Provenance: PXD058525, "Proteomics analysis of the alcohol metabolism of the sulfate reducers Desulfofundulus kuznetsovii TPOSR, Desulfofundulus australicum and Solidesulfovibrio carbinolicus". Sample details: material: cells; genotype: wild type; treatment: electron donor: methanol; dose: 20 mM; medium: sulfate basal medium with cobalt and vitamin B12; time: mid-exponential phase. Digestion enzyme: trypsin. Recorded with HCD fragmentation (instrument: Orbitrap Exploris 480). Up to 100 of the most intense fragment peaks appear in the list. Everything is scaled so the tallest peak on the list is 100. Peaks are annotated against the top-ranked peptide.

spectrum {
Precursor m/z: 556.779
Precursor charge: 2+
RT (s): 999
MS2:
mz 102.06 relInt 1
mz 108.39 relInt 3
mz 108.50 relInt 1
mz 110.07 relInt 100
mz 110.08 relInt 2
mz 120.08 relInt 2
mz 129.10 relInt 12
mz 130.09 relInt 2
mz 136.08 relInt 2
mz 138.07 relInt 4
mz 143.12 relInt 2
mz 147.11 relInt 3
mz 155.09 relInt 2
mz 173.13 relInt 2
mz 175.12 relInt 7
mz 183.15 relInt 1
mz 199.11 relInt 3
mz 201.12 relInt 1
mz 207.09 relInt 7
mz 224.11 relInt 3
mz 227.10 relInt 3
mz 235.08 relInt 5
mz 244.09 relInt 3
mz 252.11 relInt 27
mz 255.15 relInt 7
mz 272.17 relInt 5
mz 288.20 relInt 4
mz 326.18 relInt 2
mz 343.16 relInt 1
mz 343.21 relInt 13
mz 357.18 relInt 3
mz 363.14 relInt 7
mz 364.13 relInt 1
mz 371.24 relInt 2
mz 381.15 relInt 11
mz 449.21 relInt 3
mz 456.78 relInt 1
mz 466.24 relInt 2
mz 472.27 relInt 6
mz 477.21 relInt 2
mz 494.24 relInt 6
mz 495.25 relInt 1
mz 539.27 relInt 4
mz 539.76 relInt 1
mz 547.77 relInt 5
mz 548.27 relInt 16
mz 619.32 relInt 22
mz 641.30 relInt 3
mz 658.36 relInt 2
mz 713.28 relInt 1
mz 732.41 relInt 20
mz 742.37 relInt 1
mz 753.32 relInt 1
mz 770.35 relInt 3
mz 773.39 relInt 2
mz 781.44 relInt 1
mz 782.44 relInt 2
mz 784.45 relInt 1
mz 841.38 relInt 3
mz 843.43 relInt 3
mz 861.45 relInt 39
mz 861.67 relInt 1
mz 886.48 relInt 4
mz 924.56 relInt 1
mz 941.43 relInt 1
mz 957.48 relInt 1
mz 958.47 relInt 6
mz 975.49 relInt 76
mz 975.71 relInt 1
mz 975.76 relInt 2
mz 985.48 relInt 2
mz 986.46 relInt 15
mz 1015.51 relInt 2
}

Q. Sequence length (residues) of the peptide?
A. It contains 9 residues.

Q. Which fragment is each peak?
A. 175.12: y1 +R, 272.17: y2 +P, 343.21: y3 +A, 619.32: y5 +FE, 732.41: y6 +I, 861.45: y7 +E, 975.49: y8 +N, 252.11: b2 +HN, 381.15: b3 +E, 494.24: b4 +I, 641.30: b5 +F, 770.35: b6 +E, 841.38: b7 +A, 255.15: y2-17, 326.18: y3-17, 843.43: y7-18, 957.48: y8-18, 958.47: y8-17, 235.08: b2-17, 363.14: b3-18, 477.21: b4-17, 753.32: b6-17, 224.11: a2, 547.77: prec-18^2, 548.27: prec-17^2, 244.09: int(NE), 357.18: int(NEI), 102.06: E immonium, 110.07: H immonium, 120.08: F immonium

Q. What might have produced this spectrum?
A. HNEIFEAPR, 99%

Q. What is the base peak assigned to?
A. The peak at m/z 110.07 is H immonium: the immonium ion of histidine.